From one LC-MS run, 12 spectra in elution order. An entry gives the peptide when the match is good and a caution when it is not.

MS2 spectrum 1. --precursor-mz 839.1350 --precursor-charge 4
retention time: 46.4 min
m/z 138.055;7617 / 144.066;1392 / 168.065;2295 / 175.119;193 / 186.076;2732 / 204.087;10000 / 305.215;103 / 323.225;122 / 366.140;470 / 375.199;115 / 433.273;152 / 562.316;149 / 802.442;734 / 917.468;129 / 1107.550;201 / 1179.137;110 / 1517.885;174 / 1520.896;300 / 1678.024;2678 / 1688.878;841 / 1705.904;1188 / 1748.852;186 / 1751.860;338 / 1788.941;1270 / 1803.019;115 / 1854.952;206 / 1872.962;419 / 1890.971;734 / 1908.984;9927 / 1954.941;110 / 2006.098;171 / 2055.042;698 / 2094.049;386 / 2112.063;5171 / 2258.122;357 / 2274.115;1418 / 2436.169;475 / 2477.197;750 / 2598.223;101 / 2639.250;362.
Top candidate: [+304.2071]-QELN[+1647.6132]DSLQVAER (0.90)
Monoisotopic mass: 3352.5100 Da | Precursor error: +0.3 ppm | Observed mass: 3352.511 Da
Fragment assignments:
| m/z | ion |
|---|---|
| 138.055 | HexNAc fragment |
| 144.066 | HexNAc fragment |
| 168.065 | HexNAc-2H2O |
| 175.119 | y1 |
| 186.076 | HexNAc-H2O |
| 204.087 | HexNAc |
| 305.215 | intact tag |
| 366.140 | HexHexNAc |
| 375.199 | y3 |
| 433.273 | b1 |
| 562.316 | b2 |
| 802.442 | y7 |
| 917.468 | y8 |
| 1705.904 | Y0 |
| 1908.984 | Y1 |
| 2055.042 | Y1+Fuc |
| 2112.063 | Y2 |
| 2258.122 | Y2+Fuc |
| 2274.115 | Y3 |
| 2436.169 | Y4 |
| 2598.223 | Y5 |

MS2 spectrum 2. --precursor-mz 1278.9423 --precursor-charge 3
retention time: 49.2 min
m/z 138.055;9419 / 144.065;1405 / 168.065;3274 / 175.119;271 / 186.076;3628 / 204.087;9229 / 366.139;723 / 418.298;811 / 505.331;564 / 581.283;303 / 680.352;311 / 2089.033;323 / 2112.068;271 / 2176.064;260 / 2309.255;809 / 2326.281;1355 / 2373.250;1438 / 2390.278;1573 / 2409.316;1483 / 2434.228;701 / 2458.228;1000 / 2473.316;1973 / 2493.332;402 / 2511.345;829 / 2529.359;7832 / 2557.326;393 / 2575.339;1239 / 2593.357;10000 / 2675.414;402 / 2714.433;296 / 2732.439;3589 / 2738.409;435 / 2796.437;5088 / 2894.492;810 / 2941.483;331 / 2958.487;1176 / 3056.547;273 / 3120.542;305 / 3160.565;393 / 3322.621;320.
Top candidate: [+304.2071]-ISPGK[+304.2071]NATGM[+15.9949]EVGWYR carrying about 1445 Da of N-glycan of unsettled composition (0.90)
Observed mass: 3833.805 Da
Fragment assignments:
| m/z | ion |
|---|---|
| 138.055 | HexNAc fragment |
| 144.065 | HexNAc fragment |
| 168.065 | HexNAc-2H2O |
| 175.119 | y1 |
| 186.076 | HexNAc-H2O |
| 204.087 | HexNAc |
| 366.139 | HexHexNAc |
| 418.298 | b1 |
| 505.331 | b2 |
| 581.283 | y4 |
| 680.352 | y5 |
| 2390.278 | Y0 |
| 2593.357 | Y1 |
| 2796.437 | Y2 |
| 2958.487 | Y3 |
| 3120.542 | Y4 |

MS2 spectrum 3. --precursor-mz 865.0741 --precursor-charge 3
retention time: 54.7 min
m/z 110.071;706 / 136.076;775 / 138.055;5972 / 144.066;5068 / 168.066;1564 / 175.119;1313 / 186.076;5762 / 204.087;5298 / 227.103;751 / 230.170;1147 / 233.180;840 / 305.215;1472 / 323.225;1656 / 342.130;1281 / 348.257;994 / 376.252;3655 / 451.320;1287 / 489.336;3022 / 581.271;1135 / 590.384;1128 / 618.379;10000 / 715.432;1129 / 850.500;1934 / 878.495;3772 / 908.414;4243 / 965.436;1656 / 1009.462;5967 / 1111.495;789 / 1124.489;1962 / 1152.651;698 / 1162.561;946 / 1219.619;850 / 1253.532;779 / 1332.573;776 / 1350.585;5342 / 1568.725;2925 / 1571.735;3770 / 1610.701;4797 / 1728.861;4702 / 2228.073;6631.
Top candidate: [+304.2071]-ALEPYPEDTPTEMTSSR and O-linked sugar of composition HexNAc1Hex1 (+365.132 Da), position not fixed by the fragments (0.90)
Observed mass: 2592.200 Da
Fragment assignments:
| m/z | ion |
|---|---|
| 136.076 | imm. Y |
| 138.055 | HexNAc fragment |
| 144.066 | HexNAc fragment |
| 168.066 | HexNAc-2H2O |
| 175.119 | y1 |
| 186.076 | HexNAc-H2O |
| 204.087 | HexNAc |
| 227.103 | internal EP |
| 305.215 | intact tag |
| 342.130 | internal PED |
| 348.257 | a1 |
| 376.252 | b1 |
| 489.336 | b2 |
| 581.271 | y5 |
| 590.384 | a3 |
| 618.379 | b3 |
| 715.432 | b4 |
| 850.500 | a5 |
| 878.495 | b5 |
| 908.414 | y8 |
| 1009.462 | y9 |
| 1124.489 | y10 |
| 1219.619 | b8 |
| 1253.532 | y11 |
| 1332.573 | y12-18 |
| 1350.585 | y12 |
| 1610.701 | y14 |
| 2228.073 | Y0 |

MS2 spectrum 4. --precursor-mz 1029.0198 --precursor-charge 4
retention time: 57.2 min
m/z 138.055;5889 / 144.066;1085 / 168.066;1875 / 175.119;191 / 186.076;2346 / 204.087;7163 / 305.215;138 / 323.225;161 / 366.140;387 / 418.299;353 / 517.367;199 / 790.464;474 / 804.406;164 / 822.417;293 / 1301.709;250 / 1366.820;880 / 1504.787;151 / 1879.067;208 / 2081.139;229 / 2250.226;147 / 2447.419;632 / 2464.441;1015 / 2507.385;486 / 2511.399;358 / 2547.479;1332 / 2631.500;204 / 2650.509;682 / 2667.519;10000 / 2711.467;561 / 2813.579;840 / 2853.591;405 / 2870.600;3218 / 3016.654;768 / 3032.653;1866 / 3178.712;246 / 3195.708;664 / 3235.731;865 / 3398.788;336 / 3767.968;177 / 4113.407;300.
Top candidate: [+304.2071]-IVASDSGK[+304.2071]PSLN[+1647.6132]QTALVR at M+1 (0.90)
Monoisotopic mass: 4111.0439 Da | Observed mass: 4112.050 Da (M+1 peak)
Fragment assignments:
| m/z | ion |
|---|---|
| 138.055 | HexNAc fragment |
| 144.066 | HexNAc fragment |
| 168.066 | HexNAc-2H2O |
| 175.119 | y1 |
| 186.076 | HexNAc-H2O |
| 204.087 | HexNAc |
| 305.215 | intact tag |
| 366.140 | HexHexNAc |
| 418.299 | b1 |
| 517.367 | b2 |
| 790.464 | b5 |
| 1366.820 | b8 |
| 2464.441 | Y0 |
| 2667.519 | Y1 |
| 2813.579 | Y1+Fuc |
| 2870.600 | Y2 |
| 3016.654 | Y2+Fuc |
| 3032.653 | Y3 |

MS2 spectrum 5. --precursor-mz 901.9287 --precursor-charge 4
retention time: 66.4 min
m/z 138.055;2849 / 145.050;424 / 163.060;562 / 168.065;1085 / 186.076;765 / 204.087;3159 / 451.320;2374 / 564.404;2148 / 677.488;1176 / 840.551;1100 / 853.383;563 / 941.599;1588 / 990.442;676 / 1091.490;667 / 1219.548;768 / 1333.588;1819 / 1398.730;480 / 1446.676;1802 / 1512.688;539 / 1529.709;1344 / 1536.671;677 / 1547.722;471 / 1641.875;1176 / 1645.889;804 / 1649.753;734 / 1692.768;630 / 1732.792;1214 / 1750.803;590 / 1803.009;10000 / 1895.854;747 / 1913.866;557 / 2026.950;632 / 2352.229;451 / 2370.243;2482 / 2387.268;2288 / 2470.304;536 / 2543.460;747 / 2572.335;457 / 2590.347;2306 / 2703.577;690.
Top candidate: [+304.2071]-WSC[+57.0215]DHTQN[+1216.4229]ITYLLK[+304.2071] at M+1 (0.90)
Monoisotopic mass: 3602.6829 Da | Observed mass: 3603.686 Da (M+1 peak)
Fragment assignments:
| m/z | ion |
|---|---|
| 138.055 | HexNAc fragment |
| 168.065 | HexNAc-2H2O |
| 186.076 | HexNAc-H2O |
| 204.087 | HexNAc |
| 451.320 | y1 |
| 564.404 | y2 |
| 677.488 | y3 |
| 840.551 | y4 |
| 853.383 | b4 |
| 941.599 | y5 |
| 990.442 | b5 |
| 1091.490 | b6 |
| 1219.548 | b7 |
| 1333.588 | b8 |
| 1446.676 | b9 |
| 1529.709 | b10-18 |
| 1547.722 | b10 |
| 1692.768 | b11-18 |
| 2387.268 | Y0 |
| 2590.347 | Y1 |

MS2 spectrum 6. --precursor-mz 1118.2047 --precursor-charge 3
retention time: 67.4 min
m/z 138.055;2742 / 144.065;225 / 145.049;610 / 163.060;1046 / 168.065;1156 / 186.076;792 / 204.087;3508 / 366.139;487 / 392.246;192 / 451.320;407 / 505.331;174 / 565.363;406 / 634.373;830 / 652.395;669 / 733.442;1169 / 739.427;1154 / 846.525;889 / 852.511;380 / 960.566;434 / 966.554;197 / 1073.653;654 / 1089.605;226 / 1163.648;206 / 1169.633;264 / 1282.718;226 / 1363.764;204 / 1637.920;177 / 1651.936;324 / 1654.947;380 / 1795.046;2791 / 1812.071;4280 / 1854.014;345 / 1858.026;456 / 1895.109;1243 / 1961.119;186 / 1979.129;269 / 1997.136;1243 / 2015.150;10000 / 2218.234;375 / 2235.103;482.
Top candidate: [+304.2071]-SLEVLN[+1540.5285]LSSNK[+304.2071] (0.90)
Monoisotopic mass: 3351.5935 Da | Precursor error: -0.4 ppm | Observed mass: 3351.592 Da
Fragment assignments:
| m/z | ion |
|---|---|
| 138.055 | HexNAc fragment |
| 144.065 | HexNAc fragment |
| 168.065 | HexNAc-2H2O |
| 186.076 | HexNAc-H2O |
| 204.087 | HexNAc |
| 366.139 | HexHexNAc |
| 392.246 | b1 |
| 451.320 | y1 |
| 505.331 | b2 |
| 565.363 | y2 |
| 634.373 | b3 |
| 652.395 | y3 |
| 733.442 | b4 |
| 739.427 | y4 |
| 846.525 | b5 |
| 852.511 | y5 |
| 960.566 | b6 |
| 966.554 | y6 |
| 1073.653 | b7 |
| 1812.071 | Y0 |
| 2015.150 | Y1 |
| 2218.234 | Y2 |

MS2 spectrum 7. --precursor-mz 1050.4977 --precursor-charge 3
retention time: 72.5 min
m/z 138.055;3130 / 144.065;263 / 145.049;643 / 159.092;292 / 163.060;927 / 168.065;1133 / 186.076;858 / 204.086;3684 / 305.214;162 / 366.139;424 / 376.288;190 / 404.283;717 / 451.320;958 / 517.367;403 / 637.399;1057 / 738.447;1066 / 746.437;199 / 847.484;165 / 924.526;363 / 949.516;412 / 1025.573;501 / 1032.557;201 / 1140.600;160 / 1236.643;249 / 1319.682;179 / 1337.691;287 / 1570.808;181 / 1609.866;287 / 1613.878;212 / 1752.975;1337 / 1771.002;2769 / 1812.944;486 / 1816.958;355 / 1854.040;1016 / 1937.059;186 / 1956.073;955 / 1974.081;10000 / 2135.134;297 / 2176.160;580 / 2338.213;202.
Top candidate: [+304.2071]-VIN[+1378.4757]DTWTWK[+304.2071] (0.90)
Monoisotopic mass: 3148.4718 Da | Precursor error: -0.2 ppm | Observed mass: 3148.471 Da
Fragment assignments:
| m/z | ion |
|---|---|
| 138.055 | HexNAc fragment |
| 144.065 | HexNAc fragment |
| 159.092 | imm. W |
| 168.065 | HexNAc-2H2O |
| 186.076 | HexNAc-H2O |
| 204.086 | HexNAc |
| 305.214 | intact tag |
| 366.139 | HexHexNAc |
| 376.288 | a1 |
| 404.283 | b1 |
| 451.320 | y1 |
| 517.367 | b2 |
| 637.399 | y2 |
| 738.447 | y3 |
| 746.437 | b4 |
| 847.484 | b5 |
| 924.526 | y4 |
| 1025.573 | y5 |
| 1140.600 | y6 |
| 1236.643 | y7-18 |
| 1771.002 | Y0 |
| 1974.081 | Y1 |

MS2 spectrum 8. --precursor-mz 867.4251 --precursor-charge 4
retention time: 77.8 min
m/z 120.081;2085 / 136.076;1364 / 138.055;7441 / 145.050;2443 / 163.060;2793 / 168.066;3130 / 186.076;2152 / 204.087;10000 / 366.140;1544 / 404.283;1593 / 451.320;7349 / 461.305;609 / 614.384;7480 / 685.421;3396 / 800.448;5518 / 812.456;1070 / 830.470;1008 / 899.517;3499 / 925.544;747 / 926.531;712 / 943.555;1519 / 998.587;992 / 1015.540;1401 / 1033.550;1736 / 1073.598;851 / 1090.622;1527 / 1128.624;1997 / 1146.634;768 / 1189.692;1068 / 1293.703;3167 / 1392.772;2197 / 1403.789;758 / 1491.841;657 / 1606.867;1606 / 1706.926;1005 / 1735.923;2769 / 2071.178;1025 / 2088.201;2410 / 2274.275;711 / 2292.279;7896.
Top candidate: none found
Observed mass: 3465.671 Da

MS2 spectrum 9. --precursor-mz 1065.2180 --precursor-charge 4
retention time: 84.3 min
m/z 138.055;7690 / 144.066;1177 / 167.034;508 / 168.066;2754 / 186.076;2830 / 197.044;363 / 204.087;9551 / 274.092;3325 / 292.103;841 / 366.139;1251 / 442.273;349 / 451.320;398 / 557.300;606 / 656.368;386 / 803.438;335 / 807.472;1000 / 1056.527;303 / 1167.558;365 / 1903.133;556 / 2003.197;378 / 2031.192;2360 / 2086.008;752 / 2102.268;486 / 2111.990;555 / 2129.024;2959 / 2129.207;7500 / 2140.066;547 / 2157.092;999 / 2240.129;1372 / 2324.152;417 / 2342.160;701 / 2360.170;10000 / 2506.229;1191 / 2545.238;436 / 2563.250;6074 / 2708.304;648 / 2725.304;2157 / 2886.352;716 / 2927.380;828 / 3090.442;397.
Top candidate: [+304.2071]-HDVFC[+57.0215]GFLLC[+57.0215]TN[+2100.7615]LTR (0.90)
Monoisotopic mass: 4256.8446 Da | Precursor error: -0.4 ppm | Observed mass: 4256.843 Da
Fragment assignments:
| m/z | ion |
|---|---|
| 138.055 | HexNAc fragment |
| 144.066 | HexNAc fragment |
| 168.066 | HexNAc-2H2O |
| 186.076 | HexNAc-H2O |
| 204.087 | HexNAc |
| 274.092 | NeuAc-H2O |
| 292.103 | NeuAc |
| 366.139 | HexHexNAc |
| 442.273 | b1 |
| 557.300 | b2 |
| 656.368 | b3 |
| 803.438 | b4 |
| 1167.558 | b7 |
| 2157.092 | Y0 |
| 2360.170 | Y1 |
| 2506.229 | Y1+Fuc |
| 2563.250 | Y2 |
| 2725.304 | Y3 |

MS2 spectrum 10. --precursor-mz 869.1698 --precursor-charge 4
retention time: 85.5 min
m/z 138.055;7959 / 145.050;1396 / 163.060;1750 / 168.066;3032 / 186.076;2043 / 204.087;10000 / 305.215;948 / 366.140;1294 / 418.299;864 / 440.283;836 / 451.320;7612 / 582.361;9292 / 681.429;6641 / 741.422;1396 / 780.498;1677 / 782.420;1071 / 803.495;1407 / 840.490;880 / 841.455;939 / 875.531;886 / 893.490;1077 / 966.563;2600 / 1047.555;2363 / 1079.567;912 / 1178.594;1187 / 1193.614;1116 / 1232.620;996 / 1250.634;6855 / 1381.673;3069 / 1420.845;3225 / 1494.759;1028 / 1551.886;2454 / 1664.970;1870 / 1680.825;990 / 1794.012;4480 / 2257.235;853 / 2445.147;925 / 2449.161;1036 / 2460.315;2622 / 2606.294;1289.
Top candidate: [+304.2071]-IN[+1216.4229]GTWNGMIGEVVMK[+304.2071] (0.90)
Monoisotopic mass: 3472.6484 Da | Precursor error: +0.5 ppm | Observed mass: 3472.650 Da
Fragment assignments:
| m/z | ion |
|---|---|
| 138.055 | HexNAc fragment |
| 168.066 | HexNAc-2H2O |
| 186.076 | HexNAc-H2O |
| 204.087 | HexNAc |
| 305.215 | intact tag |
| 366.140 | HexHexNAc |
| 418.299 | b1 |
| 451.320 | y1 |
| 582.361 | y2 |
| 681.429 | y3 |
| 780.498 | y4 |
| 966.563 | y6 |
| 1047.555 | b7 |
| 1178.594 | b8 |
| 2257.235 | Y0 |
| 2460.315 | Y1 |

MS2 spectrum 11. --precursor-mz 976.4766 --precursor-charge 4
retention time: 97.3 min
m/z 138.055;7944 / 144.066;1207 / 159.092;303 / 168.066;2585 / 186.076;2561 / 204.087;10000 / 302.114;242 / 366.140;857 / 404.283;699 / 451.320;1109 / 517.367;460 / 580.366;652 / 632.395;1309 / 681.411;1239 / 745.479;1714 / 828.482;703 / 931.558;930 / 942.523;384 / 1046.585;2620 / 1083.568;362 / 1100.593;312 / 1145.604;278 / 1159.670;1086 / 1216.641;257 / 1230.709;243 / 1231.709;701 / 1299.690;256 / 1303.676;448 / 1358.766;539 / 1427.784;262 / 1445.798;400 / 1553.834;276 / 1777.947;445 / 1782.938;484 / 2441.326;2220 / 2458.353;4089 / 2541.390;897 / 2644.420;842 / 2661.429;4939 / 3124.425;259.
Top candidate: [+304.2071]-VIDLWDLAQSANFTEK[+304.2071] plus an N-glycan near 1445 Da; its composition is open (0.90)
Observed mass: 3901.877 Da
Fragment assignments:
| m/z | ion |
|---|---|
| 138.055 | HexNAc fragment |
| 144.066 | HexNAc fragment |
| 159.092 | imm. W |
| 168.066 | HexNAc-2H2O |
| 186.076 | HexNAc-H2O |
| 204.087 | HexNAc |
| 302.114 | internal WD |
| 366.140 | HexHexNAc |
| 404.283 | b1 |
| 451.320 | y1 |
| 517.367 | b2 |
| 580.366 | y2 |
| 632.395 | b3 |
| 681.411 | y3 |
| 745.479 | b4 |
| 828.482 | y4 |
| 931.558 | b5 |
| 942.523 | y5 |
| 1046.585 | b6 |
| 1083.568 | y7-17 |
| 1100.593 | y7 |
| 1159.670 | b7 |
| 1230.709 | b8 |
| 1299.690 | y9 |
| 1358.766 | b9 |
| 1427.784 | b10-18 |
| 1445.798 | b10 |
| 1777.947 | b13 |
| 2458.353 | Y0 |
| 2661.429 | Y1 |

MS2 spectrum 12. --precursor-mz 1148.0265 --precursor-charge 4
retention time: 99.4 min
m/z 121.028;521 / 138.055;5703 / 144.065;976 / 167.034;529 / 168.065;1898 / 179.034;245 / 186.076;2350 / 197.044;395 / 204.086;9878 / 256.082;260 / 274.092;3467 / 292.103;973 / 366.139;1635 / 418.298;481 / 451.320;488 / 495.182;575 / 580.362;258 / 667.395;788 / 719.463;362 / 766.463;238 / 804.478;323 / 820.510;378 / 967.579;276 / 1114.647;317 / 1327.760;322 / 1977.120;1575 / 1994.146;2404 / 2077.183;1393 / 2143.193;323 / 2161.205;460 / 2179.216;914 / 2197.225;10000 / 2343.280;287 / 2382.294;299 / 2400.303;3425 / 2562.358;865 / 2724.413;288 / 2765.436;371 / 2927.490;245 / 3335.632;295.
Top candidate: [+304.2071]-ISTLTFFN[+2594.9363]VSEK[+304.2071] (0.90)
Monoisotopic mass: 4588.0744 Da | Precursor error: +0.5 ppm | Observed mass: 4588.077 Da
Fragment assignments:
| m/z | ion |
|---|---|
| 138.055 | HexNAc fragment |
| 144.065 | HexNAc fragment |
| 168.065 | HexNAc-2H2O |
| 186.076 | HexNAc-H2O |
| 204.086 | HexNAc |
| 274.092 | NeuAc-H2O |
| 292.103 | NeuAc |
| 366.139 | HexHexNAc |
| 418.298 | b1 |
| 451.320 | y1 |
| 580.362 | y2 |
| 667.395 | y3 |
| 719.463 | b4 |
| 766.463 | y4 |
| 820.510 | b5 |
| 967.579 | b6 |
| 1114.647 | b7 |
| 1327.760 | b9 |
| 1994.146 | Y0 |
| 2197.225 | Y1 |
| 2343.280 | Y1+Fuc |
| 2400.303 | Y2 |
| 2562.358 | Y3 |
| 2724.413 | Y4 |

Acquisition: The specimen is from Rattus norvegicus. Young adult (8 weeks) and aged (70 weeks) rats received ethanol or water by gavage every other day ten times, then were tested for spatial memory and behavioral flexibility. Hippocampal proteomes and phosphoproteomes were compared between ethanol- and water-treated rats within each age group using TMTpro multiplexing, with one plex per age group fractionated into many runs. Sample details: material: hippocampus; time: aged (70 weeks old at start); tmt mix: ethanol gavage and water gavage rats; fraction: 9. Digestion protease: trypsin. MS/MS acquired on Q Exactive HF.